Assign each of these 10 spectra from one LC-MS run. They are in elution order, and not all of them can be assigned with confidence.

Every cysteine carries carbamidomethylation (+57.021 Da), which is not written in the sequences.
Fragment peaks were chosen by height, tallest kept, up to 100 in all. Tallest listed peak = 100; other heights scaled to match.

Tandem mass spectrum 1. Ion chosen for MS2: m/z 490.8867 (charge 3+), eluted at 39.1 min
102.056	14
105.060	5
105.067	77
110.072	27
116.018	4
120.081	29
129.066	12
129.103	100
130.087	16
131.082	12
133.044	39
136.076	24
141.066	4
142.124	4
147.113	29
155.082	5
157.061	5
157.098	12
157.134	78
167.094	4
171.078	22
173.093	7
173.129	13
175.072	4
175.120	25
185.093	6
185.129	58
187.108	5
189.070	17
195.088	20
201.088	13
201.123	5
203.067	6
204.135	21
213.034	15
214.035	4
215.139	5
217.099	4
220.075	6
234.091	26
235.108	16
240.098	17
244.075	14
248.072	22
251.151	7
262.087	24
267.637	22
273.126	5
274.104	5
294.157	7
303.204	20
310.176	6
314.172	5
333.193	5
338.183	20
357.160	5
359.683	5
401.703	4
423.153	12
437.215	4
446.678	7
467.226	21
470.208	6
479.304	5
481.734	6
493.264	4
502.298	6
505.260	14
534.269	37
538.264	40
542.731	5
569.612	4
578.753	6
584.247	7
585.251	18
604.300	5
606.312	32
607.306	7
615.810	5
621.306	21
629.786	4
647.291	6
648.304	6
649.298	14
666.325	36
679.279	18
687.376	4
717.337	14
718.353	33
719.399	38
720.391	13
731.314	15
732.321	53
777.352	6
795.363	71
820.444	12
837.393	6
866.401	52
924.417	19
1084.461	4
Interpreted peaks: 129.103 = y1-H2O | 130.087 = y1-NH3 | 133.044 = imm C(cam) | 147.113 = y1 | 173.129 = a2 | 201.123 = b2 | 333.193 = y2 | 542.731 = y8 2+ | 604.300 = y4-NH3 | 679.279 = y11 2+ | 837.393 = y6 | 924.417 = y7 | 1084.461 = y8
Candidate peptides:
1) ISDACSTDCKWK (prob. 90%)
Taxon: Nematostella vectensis
Precursor neutral mass: 1469.638 Da

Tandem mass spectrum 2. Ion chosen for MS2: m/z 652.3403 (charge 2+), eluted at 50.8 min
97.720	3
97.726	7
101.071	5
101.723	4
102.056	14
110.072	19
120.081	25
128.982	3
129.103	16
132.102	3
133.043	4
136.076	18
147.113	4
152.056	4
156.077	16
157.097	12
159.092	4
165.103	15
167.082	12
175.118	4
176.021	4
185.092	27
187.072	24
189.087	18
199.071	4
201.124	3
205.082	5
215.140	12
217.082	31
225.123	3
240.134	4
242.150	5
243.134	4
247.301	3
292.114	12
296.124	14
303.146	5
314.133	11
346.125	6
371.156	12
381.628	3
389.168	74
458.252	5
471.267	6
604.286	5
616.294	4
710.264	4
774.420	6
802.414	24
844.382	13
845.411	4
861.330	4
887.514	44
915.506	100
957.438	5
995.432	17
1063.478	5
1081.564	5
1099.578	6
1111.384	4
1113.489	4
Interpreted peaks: no ion series assigned
Candidate peptides: none found
Precursor neutral mass: 1302.666 Da

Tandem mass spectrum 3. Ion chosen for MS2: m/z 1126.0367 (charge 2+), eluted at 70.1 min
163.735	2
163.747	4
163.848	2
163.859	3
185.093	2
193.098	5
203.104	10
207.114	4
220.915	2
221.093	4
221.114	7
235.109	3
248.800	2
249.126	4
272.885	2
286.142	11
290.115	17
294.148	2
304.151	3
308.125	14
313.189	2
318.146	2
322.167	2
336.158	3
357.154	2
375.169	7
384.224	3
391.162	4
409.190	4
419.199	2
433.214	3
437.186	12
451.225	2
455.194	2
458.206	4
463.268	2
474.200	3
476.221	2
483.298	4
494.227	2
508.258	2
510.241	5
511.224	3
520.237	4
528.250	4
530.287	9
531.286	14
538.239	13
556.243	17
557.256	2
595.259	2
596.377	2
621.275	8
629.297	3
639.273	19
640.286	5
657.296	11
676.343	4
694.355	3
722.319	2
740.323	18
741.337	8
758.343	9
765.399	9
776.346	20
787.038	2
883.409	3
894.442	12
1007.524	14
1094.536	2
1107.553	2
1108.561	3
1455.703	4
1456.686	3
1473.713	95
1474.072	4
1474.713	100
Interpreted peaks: no ion series assigned
Candidate peptides: no confident match
Precursor neutral mass: 2250.059 Da

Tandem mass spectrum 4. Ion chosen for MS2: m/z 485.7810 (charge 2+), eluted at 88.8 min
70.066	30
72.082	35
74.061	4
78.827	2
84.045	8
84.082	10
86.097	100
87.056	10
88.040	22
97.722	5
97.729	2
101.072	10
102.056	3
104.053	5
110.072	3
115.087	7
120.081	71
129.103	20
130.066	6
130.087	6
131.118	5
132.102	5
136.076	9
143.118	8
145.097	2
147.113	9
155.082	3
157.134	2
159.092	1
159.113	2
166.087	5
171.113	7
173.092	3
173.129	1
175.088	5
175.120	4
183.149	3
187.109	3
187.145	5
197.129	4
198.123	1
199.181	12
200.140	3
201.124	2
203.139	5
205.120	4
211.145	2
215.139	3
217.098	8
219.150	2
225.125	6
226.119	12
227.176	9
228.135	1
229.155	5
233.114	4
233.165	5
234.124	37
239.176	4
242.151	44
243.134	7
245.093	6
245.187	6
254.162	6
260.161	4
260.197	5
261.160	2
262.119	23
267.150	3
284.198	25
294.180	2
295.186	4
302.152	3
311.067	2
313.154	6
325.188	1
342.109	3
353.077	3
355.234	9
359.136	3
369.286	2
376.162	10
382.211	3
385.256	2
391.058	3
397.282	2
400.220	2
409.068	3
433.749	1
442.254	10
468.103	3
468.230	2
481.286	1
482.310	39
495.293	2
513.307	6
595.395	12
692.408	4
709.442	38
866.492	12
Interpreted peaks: no ion series assigned
Candidate peptides: no confident match
Precursor neutral mass: 969.547 Da

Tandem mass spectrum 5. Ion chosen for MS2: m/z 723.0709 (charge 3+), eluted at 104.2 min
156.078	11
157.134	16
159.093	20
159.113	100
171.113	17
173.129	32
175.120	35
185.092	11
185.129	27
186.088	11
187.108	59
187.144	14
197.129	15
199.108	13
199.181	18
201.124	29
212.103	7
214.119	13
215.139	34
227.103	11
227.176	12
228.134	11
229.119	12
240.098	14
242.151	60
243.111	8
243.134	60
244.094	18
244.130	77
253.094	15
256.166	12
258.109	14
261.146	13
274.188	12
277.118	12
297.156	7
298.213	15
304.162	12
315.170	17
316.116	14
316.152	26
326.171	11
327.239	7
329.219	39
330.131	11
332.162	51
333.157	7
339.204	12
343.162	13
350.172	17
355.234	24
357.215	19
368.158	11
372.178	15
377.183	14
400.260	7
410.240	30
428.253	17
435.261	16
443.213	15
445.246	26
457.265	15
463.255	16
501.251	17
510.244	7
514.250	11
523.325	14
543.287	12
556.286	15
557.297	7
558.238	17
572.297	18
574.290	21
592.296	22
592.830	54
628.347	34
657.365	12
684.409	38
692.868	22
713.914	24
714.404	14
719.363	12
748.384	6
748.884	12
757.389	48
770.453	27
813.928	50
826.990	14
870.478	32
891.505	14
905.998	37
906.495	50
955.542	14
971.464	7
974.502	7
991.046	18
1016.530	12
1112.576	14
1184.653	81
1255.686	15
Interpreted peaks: 175.120 = y1 | 240.098 = b2-H2O | 258.109 = b2 | 368.158 = b3-H2O | 592.830 = y9 2+ | 657.365 = y10 2+ | 713.914 = y11 2+ | 770.453 = y12 2+ | 826.990 = y13 2+ | 891.505 = y14 2+ | 955.542 = y15 2+ | 1184.653 = y9
Candidate peptides:
1) EQQELLLEQQRELELLR (prob. 90%)
Taxon: Nematostella vectensis
Precursor neutral mass: 2166.191 Da

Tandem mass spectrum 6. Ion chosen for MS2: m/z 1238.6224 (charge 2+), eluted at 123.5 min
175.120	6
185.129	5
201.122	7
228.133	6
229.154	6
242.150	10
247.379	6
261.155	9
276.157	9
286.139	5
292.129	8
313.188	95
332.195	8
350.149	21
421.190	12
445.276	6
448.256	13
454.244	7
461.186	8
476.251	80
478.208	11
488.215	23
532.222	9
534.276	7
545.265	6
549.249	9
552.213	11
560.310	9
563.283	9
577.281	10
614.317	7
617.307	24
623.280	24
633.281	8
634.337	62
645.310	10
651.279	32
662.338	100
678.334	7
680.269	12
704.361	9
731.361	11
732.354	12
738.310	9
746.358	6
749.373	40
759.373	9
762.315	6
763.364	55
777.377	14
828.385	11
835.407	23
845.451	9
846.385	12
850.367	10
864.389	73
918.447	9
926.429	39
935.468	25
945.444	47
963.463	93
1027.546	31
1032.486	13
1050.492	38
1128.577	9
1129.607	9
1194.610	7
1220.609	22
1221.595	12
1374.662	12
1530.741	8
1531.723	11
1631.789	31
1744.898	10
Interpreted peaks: 261.155 = y2 | 332.195 = y3 | 445.276 = y4 | 560.310 = y5 | 704.361 = a7 | 732.354 = b7 | 845.451 = b8 | 1027.546 = y9 | 1128.577 = y10 | 1374.662 = y12 | 1530.741 = y14 | 1631.789 = y15 | 1744.898 = y16
Candidate peptides:
1) LVGEEGFITGVDMTPEQLDIANK (prob. 90%)
Taxon: Nematostella vectensis
Precursor neutral mass: 2475.230 Da

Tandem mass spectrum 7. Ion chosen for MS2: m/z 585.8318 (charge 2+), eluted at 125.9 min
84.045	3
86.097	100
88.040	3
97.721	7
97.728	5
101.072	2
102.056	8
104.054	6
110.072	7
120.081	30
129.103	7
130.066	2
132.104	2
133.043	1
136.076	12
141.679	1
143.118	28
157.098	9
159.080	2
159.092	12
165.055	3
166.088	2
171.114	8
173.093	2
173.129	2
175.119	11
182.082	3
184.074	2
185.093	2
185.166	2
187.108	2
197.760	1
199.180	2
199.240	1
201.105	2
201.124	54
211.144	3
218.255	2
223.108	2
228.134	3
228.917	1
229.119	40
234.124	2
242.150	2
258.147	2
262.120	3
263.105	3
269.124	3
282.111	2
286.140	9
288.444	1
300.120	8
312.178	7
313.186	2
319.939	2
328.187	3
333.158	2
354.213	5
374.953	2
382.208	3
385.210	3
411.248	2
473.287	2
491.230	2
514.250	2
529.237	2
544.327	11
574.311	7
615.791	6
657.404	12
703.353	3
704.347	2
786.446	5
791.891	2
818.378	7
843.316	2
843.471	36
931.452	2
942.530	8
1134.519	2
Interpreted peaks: no ion series assigned
Candidate peptides: no peptide assigned
Precursor neutral mass: 1169.649 Da

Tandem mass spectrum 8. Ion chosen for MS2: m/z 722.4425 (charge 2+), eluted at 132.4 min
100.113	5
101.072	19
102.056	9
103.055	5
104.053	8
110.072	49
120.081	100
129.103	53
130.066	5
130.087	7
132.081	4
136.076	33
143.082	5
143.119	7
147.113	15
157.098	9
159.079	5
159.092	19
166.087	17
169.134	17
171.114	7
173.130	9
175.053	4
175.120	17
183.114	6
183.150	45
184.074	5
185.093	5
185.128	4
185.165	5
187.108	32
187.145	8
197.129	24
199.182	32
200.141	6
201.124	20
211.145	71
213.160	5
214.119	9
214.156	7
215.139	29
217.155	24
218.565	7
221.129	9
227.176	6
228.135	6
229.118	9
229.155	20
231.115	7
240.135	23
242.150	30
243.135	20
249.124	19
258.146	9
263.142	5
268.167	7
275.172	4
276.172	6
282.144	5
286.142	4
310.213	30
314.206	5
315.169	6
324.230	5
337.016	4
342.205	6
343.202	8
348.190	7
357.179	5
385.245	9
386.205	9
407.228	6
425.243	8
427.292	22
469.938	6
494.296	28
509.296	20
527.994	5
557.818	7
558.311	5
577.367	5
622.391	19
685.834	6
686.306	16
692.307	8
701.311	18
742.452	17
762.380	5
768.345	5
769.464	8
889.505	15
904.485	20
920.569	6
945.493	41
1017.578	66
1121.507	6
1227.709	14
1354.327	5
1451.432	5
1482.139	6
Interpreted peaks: no ion series assigned
Candidate peptides: no peptide assigned
Precursor neutral mass: 1442.870 Da

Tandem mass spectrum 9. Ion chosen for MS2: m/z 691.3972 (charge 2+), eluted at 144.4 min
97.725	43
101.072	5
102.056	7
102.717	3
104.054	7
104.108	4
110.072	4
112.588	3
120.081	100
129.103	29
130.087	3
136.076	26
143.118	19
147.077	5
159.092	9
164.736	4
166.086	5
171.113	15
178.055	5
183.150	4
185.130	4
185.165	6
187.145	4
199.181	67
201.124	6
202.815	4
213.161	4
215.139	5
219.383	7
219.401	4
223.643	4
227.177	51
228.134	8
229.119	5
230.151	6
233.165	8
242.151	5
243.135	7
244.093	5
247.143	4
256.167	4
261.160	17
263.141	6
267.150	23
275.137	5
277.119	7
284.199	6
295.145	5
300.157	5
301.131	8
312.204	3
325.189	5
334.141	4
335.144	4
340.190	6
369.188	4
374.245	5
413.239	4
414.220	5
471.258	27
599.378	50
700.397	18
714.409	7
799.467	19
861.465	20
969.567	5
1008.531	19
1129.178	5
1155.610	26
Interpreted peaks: 102.056 = imm E | 120.081 = imm F | 129.103 = y1-H2O | 130.087 = y1-NH3 | 199.181 = a2 | 215.139 = internal-EL-CO | 227.177 = b2 | 233.165 = internal-LF-CO | 243.135 = internal-EL | 261.160 = internal-LF | 267.150 = internal-FF-CO | 295.145 = internal-FF | 340.190 = internal-PEL | 374.245 = b3 | 599.378 = y5 | 714.409 = y6 | 861.465 = y7 | 1008.531 = y8 | 1155.610 = y9
Candidate peptides:
1) ILFFFDPELIK (prob. 90%)
Taxon: Nematostella vectensis
Precursor neutral mass: 1380.780 Da

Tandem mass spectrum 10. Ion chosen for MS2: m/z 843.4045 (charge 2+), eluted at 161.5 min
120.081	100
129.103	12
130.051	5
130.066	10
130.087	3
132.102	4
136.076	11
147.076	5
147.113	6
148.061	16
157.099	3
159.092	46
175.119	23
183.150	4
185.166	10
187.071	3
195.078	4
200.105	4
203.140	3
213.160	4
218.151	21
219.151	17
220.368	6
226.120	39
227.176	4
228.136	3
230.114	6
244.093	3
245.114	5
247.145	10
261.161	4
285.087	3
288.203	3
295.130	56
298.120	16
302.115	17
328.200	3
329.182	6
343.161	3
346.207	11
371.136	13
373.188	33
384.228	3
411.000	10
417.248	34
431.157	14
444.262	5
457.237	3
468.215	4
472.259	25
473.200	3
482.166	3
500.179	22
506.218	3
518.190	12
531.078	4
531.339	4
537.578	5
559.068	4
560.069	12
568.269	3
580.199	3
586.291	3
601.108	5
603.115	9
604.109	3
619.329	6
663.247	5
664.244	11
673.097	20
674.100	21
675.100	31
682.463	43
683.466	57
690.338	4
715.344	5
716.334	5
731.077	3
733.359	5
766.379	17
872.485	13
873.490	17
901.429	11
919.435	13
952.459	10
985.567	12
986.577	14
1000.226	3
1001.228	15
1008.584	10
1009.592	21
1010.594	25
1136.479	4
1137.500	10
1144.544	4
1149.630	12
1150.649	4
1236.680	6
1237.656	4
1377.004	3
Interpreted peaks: no ion series assigned
Candidate peptides: no confident match
Precursor neutral mass: 1684.794 Da

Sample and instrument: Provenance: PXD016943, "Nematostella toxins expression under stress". Sampled organism(s): Nematostella vectensis. Three female polyps per tube frozen in liquid nitrogen, lysed in 8 M urea/400 mM ammonium bicarbonate, centrifuged, BCA assay; 10 µg protein analysed by LC-MS/MS on Q Exactive Plus, label-free quantification, technical triplicates. Recorded for this sample: material: whole polyps (3 females pooled); strain: North Carolina population; treatment: control (20 °C, normal conditions). Proteolysis was carried out with trypsin. Fragmented using HCD.